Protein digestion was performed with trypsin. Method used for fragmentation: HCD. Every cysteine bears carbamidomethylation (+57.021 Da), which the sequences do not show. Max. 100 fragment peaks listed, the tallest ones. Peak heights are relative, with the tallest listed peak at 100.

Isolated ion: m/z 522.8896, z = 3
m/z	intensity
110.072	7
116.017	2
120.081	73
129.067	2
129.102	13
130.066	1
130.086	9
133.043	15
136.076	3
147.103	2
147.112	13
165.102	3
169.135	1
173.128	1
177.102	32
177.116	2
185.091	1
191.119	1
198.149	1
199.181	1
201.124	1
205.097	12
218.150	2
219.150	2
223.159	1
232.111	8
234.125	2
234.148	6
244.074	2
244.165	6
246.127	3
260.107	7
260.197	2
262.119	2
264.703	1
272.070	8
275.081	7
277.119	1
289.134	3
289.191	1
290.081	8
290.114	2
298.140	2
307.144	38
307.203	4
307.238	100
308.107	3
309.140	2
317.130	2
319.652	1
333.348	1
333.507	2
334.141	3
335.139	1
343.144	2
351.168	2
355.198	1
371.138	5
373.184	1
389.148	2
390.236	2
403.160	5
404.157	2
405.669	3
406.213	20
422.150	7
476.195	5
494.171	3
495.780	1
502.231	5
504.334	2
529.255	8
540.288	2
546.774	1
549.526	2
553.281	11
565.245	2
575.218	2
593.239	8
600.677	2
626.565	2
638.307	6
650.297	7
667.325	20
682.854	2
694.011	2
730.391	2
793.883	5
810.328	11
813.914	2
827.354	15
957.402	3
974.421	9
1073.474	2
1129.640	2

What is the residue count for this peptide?
Residue count: 12.

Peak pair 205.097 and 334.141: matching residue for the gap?
The gap comes to 129.044. The residue that fits is glutamate (E), residue mass 129.043.

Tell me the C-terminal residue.
Lysine, written K.

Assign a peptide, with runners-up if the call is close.
GFECVFCNFVCK
Estimated probability: 0.99
Could also be: none

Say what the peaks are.
- 147.112: y1
- 307.144: y2
- 406.213: y3
- 553.281: y4
- 667.325: y5
- 827.354: y6
- 974.421: y7
- 205.097: b2
- 334.141: b3
- 494.171: b4
- 593.239: b5
- 129.102: y1-H2O
- 130.086: y1-NH3
- 289.134: y2-H2O
- 290.114: y2-NH3
- 650.297: y5-NH3
- 810.328: y6-NH3
- 405.669: y6-NH3 2+
- 957.402: y7-NH3
- 177.102: a2
- 565.245: a5
- 232.111: internal-CV-CO
- 234.125: internal-NF-CO
- 260.107: internal-CV
- 262.119: internal-NF
- 272.070: internal-EC-H2O
- 275.081: internal-CN
- 277.119: internal-FE
- 290.081: internal-EC
- 308.107: internal-FC
- 371.138: internal-ECV-H2O
- 389.148: internal-ECV
- 422.150: internal-FCN
- 120.081: immonium F
- 133.043: immonium C(cam)

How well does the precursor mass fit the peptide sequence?
Using the theoretical m/z of 522.8895, one obtains an error of +0.3 ppm.

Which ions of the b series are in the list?
b2, b3, b4 and b5.

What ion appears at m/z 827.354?
The peak at m/z 827.354 belongs to y6, i.e. the last 6 residues (CNFVCK), charge 1+.